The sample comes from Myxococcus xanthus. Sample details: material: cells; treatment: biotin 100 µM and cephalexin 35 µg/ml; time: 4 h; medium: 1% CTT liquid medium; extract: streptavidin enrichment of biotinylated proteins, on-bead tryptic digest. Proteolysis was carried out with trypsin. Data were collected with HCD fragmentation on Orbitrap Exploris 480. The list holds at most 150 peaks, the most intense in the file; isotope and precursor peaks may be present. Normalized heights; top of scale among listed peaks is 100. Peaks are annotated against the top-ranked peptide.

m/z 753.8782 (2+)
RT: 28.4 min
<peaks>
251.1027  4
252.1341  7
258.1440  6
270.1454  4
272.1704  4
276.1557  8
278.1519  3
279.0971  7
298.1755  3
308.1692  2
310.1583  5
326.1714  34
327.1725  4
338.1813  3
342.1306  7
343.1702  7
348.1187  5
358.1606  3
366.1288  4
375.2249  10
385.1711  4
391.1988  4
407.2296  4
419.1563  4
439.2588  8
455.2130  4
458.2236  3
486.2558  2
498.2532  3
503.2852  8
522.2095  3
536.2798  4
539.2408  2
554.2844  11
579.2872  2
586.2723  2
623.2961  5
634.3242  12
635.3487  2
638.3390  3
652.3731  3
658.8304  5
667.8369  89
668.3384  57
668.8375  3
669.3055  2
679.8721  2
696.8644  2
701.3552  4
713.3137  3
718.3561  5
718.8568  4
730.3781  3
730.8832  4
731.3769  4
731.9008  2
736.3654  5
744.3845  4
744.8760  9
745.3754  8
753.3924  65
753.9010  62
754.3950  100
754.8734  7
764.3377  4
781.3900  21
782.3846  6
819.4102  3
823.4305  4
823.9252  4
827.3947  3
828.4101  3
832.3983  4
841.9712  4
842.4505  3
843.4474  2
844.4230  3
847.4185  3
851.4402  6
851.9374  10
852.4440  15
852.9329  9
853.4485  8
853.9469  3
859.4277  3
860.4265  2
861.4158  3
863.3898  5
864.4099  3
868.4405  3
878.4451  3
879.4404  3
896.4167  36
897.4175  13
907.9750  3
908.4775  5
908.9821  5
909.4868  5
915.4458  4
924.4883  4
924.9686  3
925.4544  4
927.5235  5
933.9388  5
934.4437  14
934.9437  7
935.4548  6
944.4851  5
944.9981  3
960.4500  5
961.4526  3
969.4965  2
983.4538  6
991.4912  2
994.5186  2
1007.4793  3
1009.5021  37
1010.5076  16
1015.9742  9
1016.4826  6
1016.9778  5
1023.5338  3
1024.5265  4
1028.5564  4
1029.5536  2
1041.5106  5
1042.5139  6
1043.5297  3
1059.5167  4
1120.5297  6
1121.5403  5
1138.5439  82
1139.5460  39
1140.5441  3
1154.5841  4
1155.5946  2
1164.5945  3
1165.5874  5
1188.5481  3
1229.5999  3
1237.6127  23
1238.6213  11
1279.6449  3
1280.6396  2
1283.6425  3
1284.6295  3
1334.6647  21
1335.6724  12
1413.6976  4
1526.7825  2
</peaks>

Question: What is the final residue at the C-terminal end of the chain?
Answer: K (lysine).

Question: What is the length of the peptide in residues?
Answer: It has 13 residues.

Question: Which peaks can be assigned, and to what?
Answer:
ion	m/z
b3-H2O	252.1341
y2-H2O	258.1440
b3	270.1454
y2	276.1557
internal TPV	298.1755
internal PVE	326.1714
internal PVE iso1	327.1725
internal ELD	358.1606
y3	375.2249
y6²⁺	391.1988
y4-NH3	486.2558
b5	498.2532
y4	503.2852
internal PVELD	554.2844
y5	634.3242
y11-H2O²⁺	658.8304
y11²⁺	667.8369
y11²⁺ iso1	668.3384
y11²⁺ iso2	668.8375
internal PVELDF	701.3552
y12²⁺	718.3561
y12²⁺ iso1	718.8568
p-H2O²⁺	744.8760
p-H2O²⁺ iso1	745.3754
y6	781.3900
y7	896.4167
y7 iso1	897.4175
y8-H2O	991.4912
y8	1009.5021
y8 iso1	1010.5076
y9-H2O	1120.5297
y9-H2O iso1	1121.5403
y9	1138.5439
y9 iso1	1139.5460
y9 iso2	1140.5441
y10	1237.6127
y10 iso1	1238.6213
y11	1334.6647
y11 iso1	1335.6724

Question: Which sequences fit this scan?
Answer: ATPVELDFMQVEK (prob. 99%)